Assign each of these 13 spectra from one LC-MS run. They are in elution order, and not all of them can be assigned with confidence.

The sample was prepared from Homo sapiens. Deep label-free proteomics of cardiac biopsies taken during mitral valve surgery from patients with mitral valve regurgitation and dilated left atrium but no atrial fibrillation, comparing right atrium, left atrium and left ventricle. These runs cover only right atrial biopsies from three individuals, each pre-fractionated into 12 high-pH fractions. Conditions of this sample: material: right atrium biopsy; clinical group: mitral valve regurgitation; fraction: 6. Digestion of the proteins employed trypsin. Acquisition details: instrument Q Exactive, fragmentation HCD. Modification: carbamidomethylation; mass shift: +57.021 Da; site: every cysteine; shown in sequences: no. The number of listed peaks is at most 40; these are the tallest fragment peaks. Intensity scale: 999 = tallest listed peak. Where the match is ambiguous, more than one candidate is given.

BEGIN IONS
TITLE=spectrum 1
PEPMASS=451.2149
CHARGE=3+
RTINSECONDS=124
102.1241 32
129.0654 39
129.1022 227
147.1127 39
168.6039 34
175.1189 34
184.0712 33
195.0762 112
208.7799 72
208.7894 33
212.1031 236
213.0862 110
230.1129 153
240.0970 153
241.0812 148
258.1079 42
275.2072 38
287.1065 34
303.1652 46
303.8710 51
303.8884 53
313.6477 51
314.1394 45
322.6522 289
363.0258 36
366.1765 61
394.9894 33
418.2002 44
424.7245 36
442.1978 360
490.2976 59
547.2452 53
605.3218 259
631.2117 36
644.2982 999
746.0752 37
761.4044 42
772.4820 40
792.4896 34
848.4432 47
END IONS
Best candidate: NNM(ox)QSGVN(deam)NTKK
Match confidence: moderate, 75%
Observed mass: 1350.623 Da
Fragment annotation: 147.1127 [y1 +K], 275.2072 [y2 +K], 490.2976 [y4 +NT], 605.3218 [y5 +N(deam)], 303.1652 [y5^2], 761.4044 [y7 +GV], 848.4432 [y8 +S], 424.7245 [y8^2], 129.1022 [y1-H2O], 631.2117 [b6-NH3]

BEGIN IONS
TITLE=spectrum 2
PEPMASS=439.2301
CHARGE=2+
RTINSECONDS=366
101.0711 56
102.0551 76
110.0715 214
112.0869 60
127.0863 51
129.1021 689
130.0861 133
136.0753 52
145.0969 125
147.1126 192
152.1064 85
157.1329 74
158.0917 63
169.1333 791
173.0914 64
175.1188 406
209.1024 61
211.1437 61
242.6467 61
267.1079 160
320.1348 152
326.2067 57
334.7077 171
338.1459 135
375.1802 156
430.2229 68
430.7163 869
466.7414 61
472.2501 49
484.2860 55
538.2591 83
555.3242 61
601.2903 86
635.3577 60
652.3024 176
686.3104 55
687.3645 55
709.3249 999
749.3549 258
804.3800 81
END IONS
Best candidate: KPAW(kyn)TDR
Match confidence: high, 85%
PTMs: oxidation to kynurenine on W4
Observed mass: 876.446 Da
Fragment annotation: 175.1188 [y1 +R], 652.3024 [y5], 749.3549 [y6 +P], 375.1802 [y6^2], 158.0917 [y1-NH3], 686.3104 [b6-NH3], 430.2229 [precursor-H2O^2], 430.7163 [precursor-NH3^2], 112.0869 [imm(R-NH3)]

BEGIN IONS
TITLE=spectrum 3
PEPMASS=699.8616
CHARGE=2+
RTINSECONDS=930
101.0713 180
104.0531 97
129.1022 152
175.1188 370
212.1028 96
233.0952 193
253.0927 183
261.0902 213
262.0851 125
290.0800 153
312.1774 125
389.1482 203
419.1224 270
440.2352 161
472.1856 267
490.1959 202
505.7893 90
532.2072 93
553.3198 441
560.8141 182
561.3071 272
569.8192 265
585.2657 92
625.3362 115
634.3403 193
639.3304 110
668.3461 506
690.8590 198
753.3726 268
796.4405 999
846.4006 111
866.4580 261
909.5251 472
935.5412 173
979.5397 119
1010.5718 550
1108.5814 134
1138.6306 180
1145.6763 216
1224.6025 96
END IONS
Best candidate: MEQTIKDLQHR
Match confidence: very high, 99%
PTMs: none
Observed mass: 1397.709 Da
Fragment annotation: 175.1188 [y1 +R], 312.1774 [y2 +H], 440.2352 [y3 +Q], 553.3198 [y4 +L], 668.3461 [y5 +D], 796.4405 [y6 +K], 909.5251 [y7 +I], 1010.5718 [y8 +T], 505.7893 [y8^2], 1138.6306 [y9 +Q], 569.8192 [y9^2], 634.3403 [y10^2 +E], 261.0902 [b2 +ME], 389.1482 [b3 +Q], 490.1959 [b4 +T], 846.4006 [b7 +IKD], 1224.6025 [b10 +LQH], 560.8141 [y9-H2O^2], 561.3071 [y9-NH3^2], 625.3362 [y10-H2O^2], 472.1856 [b4-H2O], 585.2657 [b5-H2O], 233.0952 [a2], 690.8590 [precursor-H2O^2], 101.0713 [imm(Q)], 104.0531 [imm(M)]

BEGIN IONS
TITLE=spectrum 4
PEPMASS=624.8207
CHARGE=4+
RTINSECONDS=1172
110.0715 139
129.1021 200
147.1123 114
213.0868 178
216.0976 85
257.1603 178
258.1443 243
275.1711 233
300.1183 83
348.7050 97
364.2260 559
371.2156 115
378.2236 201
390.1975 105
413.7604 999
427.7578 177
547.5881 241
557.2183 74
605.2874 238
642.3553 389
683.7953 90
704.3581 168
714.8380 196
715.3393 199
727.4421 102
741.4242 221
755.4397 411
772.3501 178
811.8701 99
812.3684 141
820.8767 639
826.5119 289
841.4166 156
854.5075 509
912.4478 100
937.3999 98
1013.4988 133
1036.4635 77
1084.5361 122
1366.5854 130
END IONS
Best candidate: VRKEEIVPDSQEATAHVSQDQK at M+2
Match confidence: very high, 99%
PTMs: none
Observed mass: 2495.254 Da (M+2 peak)
Fragment annotation: 147.1123 [y1 +K], 275.1711 [y2 +Q], 390.1975 [y3 +D], 605.2874 [y5 +SQ], 704.3581 [y6 +V], 841.4166 [y7 +H], 912.4478 [y8 +A], 1013.4988 [y9 +T], 1084.5361 [y10 +A], 714.8380 [y13^2 +SQE], 772.3501 [y14^2 +D], 820.8767 [y15^2 +P], 547.5881 [y15^3], 257.1603 [b4^2], 642.3553 [b5 +E], 755.4397 [b6 +I], 378.2236 [b6^2], 854.5075 [b7 +V], 427.7578 [b7^2], 129.1021 [y1-H2O], 258.1443 [y2-NH3], 811.8701 [y15-H2O^2], 812.3684 [y15-NH3^2], 727.4421 [a6], 826.5119 [a7], 213.0868 [int. PD], 216.0976 [int. SQ], 300.1183 [int. PDS], 557.2183 [int. PDSQE], 110.0715 [imm(H)], 715.3393 [y13^2 13C]

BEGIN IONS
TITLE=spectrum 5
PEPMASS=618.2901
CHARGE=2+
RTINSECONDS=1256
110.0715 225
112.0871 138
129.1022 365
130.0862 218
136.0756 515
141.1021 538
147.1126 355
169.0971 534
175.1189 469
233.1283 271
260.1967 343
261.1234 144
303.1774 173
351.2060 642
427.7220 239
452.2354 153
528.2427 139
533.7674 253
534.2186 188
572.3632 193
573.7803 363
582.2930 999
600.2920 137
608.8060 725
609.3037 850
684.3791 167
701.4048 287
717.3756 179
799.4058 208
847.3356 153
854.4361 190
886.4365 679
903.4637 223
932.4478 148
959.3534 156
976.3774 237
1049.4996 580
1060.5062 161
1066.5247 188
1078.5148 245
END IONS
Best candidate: W(diox)YHNDVELK
Match confidence: moderate, 75%
Observed mass: 1234.566 Da
Fragment annotation: 147.1126 [y1 +K], 260.1967 [y2 +L], 717.3756 [y6], 854.4361 [y7 +H], 427.7220 [y7^2], 847.3356 [b6], 976.3774 [b7 +E], 129.1022 [y1-H2O], 130.0862 [y1-NH3], 959.3534 [b7-NH3], 110.0715 [imm(H)], 136.0756 [imm(Y)]

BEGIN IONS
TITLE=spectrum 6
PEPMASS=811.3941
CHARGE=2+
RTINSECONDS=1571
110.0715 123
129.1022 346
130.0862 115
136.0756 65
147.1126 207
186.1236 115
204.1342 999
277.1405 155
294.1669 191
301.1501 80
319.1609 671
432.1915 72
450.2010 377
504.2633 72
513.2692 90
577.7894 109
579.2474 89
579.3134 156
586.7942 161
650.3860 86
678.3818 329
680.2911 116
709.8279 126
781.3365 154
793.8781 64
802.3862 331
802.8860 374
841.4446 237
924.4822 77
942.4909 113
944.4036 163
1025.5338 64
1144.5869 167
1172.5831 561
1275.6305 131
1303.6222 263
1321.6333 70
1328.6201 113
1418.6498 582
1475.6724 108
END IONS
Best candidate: HRWVVYTTEMN(deam)GK
Match confidence: very high, 99%
PTMs: deamidation on N11
Observed mass: 1620.774 Da
Fragment annotation: 147.1126 [y1 +K], 204.1342 [y2 +G], 319.1609 [y3 +N(deam)], 450.2010 [y4 +M], 579.2474 [y5 +E], 680.2911 [y6 +T], 781.3365 [y7 +T], 944.4036 [y8 +Y], 1328.6201 [y11 +WVV], 294.1669 [b2 +HR], 579.3134 [b4 +WV], 678.3818 [b5 +V], 841.4446 [b6 +Y], 942.4909 [b7 +T], 1172.5831 [b9 +TE], 586.7942 [b9^2], 1303.6222 [b10 +M], 1418.6498 [b11 +N(deam)], 709.8279 [b11^2], 1475.6724 [b12 +G], 129.1022 [y1-H2O], 130.0862 [y1-NH3], 186.1236 [y2-H2O], 301.1501 [y3-H2O], 432.1915 [y4-H2O], 277.1405 [b2-NH3], 924.4822 [b7-H2O], 1025.5338 [b8-H2O], 513.2692 [b8-H2O^2], 577.7894 [b9-H2O^2], 650.3860 [a5], 1144.5869 [a9], 1275.6305 [a10], 802.3862 [precursor-H2O^2], 802.8860 [precursor-NH3^2], 110.0715 [imm(H)], 136.0756 [imm(Y)]

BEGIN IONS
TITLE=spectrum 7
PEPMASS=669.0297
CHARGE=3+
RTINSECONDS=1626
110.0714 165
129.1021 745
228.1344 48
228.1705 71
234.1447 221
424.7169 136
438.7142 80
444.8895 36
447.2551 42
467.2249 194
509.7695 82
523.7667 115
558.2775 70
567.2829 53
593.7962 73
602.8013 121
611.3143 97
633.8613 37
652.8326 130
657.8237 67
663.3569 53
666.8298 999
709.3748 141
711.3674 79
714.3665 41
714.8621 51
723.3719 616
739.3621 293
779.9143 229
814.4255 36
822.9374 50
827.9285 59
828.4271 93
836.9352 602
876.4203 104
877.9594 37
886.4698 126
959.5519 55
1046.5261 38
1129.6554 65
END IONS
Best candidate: LRNW(diox)HHGLSAQILNVKS
Match confidence: moderate, 80%
Observed mass: 2004.067 Da
Fragment annotation: 234.1447 [y2 +KS], 447.2551 [y4 +NV], 959.5519 [y9], 1129.6554 [y11 +GL], 633.8613 [y12^2 +H], 739.3621 [b5], 876.4203 [b6 +H], 438.7142 [b6^2], 467.2249 [b7^2 +G], 1046.5261 [b8 +L], 523.7667 [b8^2], 567.2829 [b9^2 +S], 602.8013 [b10^2 +A], 666.8298 [b11^2 +Q], 723.3719 [b12^2 +I], 779.9143 [b13^2 +L], 836.9352 [b14^2 +N], 886.4698 [b15^2 +V], 558.2775 [b9-H2O^2], 593.7962 [b10-H2O^2], 657.8237 [b11-H2O^2], 714.3665 [b12-H2O^2], 714.8621 [b12-NH3^2], 827.9285 [b14-H2O^2], 828.4271 [b14-NH3^2], 877.9594 [b15-NH3^2], 711.3674 [a5], 663.3569 [precursor-NH3^3], 228.1344 [int. LN], 228.1705 [int. VK], 110.0714 [imm(H)]

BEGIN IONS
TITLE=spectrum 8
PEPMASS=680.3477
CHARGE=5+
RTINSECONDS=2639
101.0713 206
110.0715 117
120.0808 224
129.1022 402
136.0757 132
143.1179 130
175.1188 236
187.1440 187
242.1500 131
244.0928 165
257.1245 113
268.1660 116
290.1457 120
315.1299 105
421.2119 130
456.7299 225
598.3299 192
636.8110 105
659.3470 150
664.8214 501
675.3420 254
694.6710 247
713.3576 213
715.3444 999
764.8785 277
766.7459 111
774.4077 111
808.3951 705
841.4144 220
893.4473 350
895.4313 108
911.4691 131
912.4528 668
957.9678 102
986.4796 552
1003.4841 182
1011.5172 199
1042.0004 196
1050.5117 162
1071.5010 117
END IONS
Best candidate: KQQNVDQAVATLQGEGLSVTGTVCHVGKAEDR at M+2
Match confidence: very high, 99%
PTMs: only the fixed ones
Observed mass: 3396.702 Da (M+2 peak)
Fragment annotation: 175.1188 [y1 +R], 290.1457 [y2 +D], 675.3420 [y6], 774.4077 [y7 +V], 911.4691 [y8 +H], 1071.5010 [y9 +C], 664.8214 [y12^2 +GTV], 715.3444 [y13^2 +T], 764.8785 [y14^2 +V], 808.3951 [y15^2 +S], 893.4473 [y17^2 +GL], 957.9678 [y18^2 +E], 986.4796 [y19^2 +G], 1050.5117 [y20^2 +Q], 598.3299 [b5], 713.3576 [b6 +D], 841.4144 [b7 +Q], 421.2119 [b7^2], 912.4528 [b8 +A], 456.7299 [b8^2], 1011.5172 [b9 +V], 1042.0004 [y20-NH3^2], 120.0808 [b2-H2O^2], 895.4313 [b8-NH3], 242.1500 [int. LQ], 244.0928 [int. DQ], 257.1245 [int. QQ], 315.1299 [int. DQA], 101.0713 [imm(Q)], 110.0715 [imm(H)]

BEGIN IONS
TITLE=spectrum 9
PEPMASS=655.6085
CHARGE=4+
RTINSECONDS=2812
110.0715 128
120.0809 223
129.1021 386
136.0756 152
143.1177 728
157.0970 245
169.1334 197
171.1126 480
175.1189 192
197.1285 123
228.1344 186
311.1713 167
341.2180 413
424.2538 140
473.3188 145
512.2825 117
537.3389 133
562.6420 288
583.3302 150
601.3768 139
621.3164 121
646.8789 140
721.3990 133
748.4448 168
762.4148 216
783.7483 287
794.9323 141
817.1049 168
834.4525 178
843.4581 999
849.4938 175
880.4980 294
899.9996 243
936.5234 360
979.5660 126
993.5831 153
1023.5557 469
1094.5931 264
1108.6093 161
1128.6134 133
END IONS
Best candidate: GLVGAVARPTGGIIDM(ox)ASSTFQGIKR at M+1
Match confidence: high, 90%
PTMs: oxidation on M16
Observed mass: 2618.405 Da (M+1 peak)
Fragment annotation: 175.1189 [y1 +R], 473.3188 [y4 +GIK], 601.3768 [y5 +Q], 748.4448 [y6 +F], 849.4938 [y7 +T], 936.5234 [y8 +S], 1023.5557 [y9 +S], 512.2825 [y9^2], 1094.5931 [y10 +A], 621.3164 [y11^2 +M(ox)], 783.7483 [y23^3], 171.1126 [b2 +GL], 979.5660 [b11], 143.1177 [a2], 129.1021 [int. VG-CO], 157.0970 [int. VG], 228.1344 [int. VGA], 341.2180 [int. LVGA], 120.0809 [imm(F)]

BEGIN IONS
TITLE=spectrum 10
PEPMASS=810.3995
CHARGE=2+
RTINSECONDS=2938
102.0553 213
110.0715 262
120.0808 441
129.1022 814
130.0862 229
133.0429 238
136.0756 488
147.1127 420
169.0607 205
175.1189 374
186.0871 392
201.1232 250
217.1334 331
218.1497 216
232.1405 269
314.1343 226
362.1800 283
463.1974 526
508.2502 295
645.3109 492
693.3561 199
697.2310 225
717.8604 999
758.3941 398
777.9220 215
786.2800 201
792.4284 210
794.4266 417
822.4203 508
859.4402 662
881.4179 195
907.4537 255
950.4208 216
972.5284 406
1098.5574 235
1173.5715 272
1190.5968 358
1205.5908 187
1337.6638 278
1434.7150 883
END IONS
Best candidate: GQPFW(diox)LTLHFEGR
Match confidence: high, 90%
PTMs: dioxidation on W5
Observed mass: 1618.784 Da
Fragment annotation: 175.1189 [y1 +R], 232.1405 [y2 +G], 508.2502 [y4 +FE], 645.3109 [y5 +H], 758.3941 [y6 +L], 859.4402 [y7 +T], 972.5284 [y8 +L], 1190.5968 [y9 +W(diox)], 1337.6638 [y10 +F], 1434.7150 [y11 +P], 717.8604 [y11^2], 186.0871 [b2 +GQ], 1173.5715 [y9-NH3], 169.0607 [b2-NH3], 463.1974 [int. PFW(diox)], 102.0553 [imm(E)], 110.0715 [imm(H)], 120.0808 [imm(F)]

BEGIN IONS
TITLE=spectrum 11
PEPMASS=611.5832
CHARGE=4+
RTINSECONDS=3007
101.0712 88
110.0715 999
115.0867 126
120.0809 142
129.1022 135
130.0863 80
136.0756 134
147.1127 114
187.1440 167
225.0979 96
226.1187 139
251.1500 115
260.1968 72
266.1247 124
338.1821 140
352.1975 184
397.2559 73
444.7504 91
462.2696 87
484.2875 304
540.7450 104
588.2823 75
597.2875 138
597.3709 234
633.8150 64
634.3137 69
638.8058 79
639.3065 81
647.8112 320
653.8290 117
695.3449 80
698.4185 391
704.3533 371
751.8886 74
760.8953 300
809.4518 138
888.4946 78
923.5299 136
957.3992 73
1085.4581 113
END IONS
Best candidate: TLHTTASNW(diox)LHLIPQTLSHLK
Match confidence: low, 60%
Observed mass: 2442.304 Da
Fragment annotation: 147.1127 [y1 +K], 260.1968 [y2 +L], 397.2559 [y3 +H], 484.2875 [y4 +S], 597.3709 [y5 +L], 698.4185 [y6 +T], 923.5299 [y8 +PQ], 462.2696 [y8^2], 809.4518 [y13^2], 352.1975 [b3 +TLH], 647.8112 [b11^2], 704.3533 [b12^2 +L], 760.8953 [b13^2 +I], 129.1022 [y1-H2O], 130.0863 [y1-NH3], 638.8058 [b11-H2O^2], 695.3449 [b12-H2O^2], 751.8886 [b13-H2O^2], 187.1440 [a2], 225.0979 [int. SH], 226.1187 [int. PQ], 251.1500 [int. LH], 338.1821 [int. LSH], 101.0712 [imm(Q)], 110.0715 [imm(H)], 639.3065 [b11-H2O^2 13C]

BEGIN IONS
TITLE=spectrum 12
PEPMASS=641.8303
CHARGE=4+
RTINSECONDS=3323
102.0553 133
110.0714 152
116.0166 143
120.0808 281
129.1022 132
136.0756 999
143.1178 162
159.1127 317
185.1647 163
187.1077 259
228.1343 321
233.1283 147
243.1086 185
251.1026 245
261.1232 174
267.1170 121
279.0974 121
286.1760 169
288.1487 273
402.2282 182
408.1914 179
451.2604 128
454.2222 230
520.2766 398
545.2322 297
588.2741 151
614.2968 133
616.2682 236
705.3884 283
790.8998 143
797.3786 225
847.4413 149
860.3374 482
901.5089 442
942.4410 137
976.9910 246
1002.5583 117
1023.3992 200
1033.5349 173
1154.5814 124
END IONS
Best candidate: GLGM(ox)TLSYLFREPATINYPFEK at M+1
Match confidence: low, 55%
Observed mass: 2563.292 Da (M+1 peak)
Fragment annotation: 520.2766 [y4], 797.3786 [y6 +NY], 228.1343 [b3 +GLG], 129.1022 [y1-H2O], 143.1178 [a2], 286.1760 [int. ATI], 408.1914 [int. YPF], 102.0553 [imm(E)], 120.0808 [imm(F)], 136.0756 [imm(Y)]

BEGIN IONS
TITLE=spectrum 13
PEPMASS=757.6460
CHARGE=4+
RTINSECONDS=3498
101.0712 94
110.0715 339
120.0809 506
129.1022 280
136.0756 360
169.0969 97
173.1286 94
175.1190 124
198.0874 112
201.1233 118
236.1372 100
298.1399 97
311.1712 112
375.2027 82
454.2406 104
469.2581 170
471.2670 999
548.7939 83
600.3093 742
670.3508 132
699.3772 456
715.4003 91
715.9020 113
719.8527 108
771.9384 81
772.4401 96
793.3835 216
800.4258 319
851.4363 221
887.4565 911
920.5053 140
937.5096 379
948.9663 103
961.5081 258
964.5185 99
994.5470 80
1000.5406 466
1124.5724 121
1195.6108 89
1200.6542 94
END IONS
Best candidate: VKVFQSSANYAENFIQSIISTVEPAQR at M+1
Match confidence: very high, 98%
PTMs: none
Observed mass: 3026.555 Da (M+1 peak)
Fragment annotation: 175.1190 [y1 +R], 471.2670 [y4 +PAQ], 236.1372 [y4^2], 600.3093 [y5 +E], 699.3772 [y6 +V], 800.4258 [y7 +T], 887.4565 [y8 +S], 1000.5406 [y9 +I], 1200.6542 [y11 +SI], 961.5081 [b9], 1124.5724 [b10 +Y], 1195.6108 [b11 +A], 719.8527 [b13^2 +EN], 793.3835 [b14^2 +F], 454.2406 [y4-NH3], 948.9663 [b17-NH3^2], 169.0969 [int. PA], 173.1286 [int. SI-CO], 201.1233 [int. SI], 298.1399 [int. EPA], 375.2027 [int. VFQ], 101.0712 [imm(Q)], 120.0809 [imm(F)], 136.0756 [imm(Y)]